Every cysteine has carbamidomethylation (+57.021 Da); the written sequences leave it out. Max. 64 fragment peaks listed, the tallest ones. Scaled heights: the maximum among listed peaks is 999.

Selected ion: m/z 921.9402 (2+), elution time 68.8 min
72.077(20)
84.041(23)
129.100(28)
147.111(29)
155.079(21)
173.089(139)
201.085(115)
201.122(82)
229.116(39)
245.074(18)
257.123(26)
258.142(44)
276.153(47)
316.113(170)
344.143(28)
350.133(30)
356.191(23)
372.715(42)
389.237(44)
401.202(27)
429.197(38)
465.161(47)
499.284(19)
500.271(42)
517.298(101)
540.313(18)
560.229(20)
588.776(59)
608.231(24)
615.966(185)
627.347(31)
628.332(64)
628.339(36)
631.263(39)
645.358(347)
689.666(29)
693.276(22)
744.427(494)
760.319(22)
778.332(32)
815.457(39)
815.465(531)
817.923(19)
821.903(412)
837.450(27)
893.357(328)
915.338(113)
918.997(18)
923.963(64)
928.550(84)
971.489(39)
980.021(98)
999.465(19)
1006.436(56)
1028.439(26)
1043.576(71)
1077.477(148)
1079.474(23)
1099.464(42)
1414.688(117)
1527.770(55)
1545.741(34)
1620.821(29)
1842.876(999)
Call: AEDLDSFDIAVQQLEK, carrying a sodium ion in place of a proton (+21.982 Da) at an undetermined site
Chance of being right: 90%
From protein: Glutamate dehydrogenase (CPM_1207, A0A1N5V2F4)
Residues: 2-17
Measured neutral mass: 1841.866 Da
Assigned peaks:
147.111: y1
276.153: y2
389.237: y3
517.298: y4
645.358: y5
744.427: y6
815.465: y7
928.550: y8
1414.688: y12
1527.770: y13
821.903: y14(2+)
201.085: b2
316.113: b3
429.197: b4
631.263: b6
778.332: b7
915.338: b8
1099.464: b10
258.142: y2-18
499.284: y4-18
500.271: y4-17
627.347: y5-18
628.332: y5-17
760.319: b7-18
173.089: a2
401.202: a4
1842.876: p
257.123: internal-QQ
344.143: internal-DLD
350.133: internal-DSF
356.191: internal-VQQ

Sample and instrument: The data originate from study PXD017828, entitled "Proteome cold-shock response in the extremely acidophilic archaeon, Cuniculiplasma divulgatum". Sample organism: Cuniculiplasma divulgatum. Recorded for this sample: strain: S5 (JCM 30642T); material: cells; medium: modified DSMZ medium 88. Digestion of the proteins employed trypsin.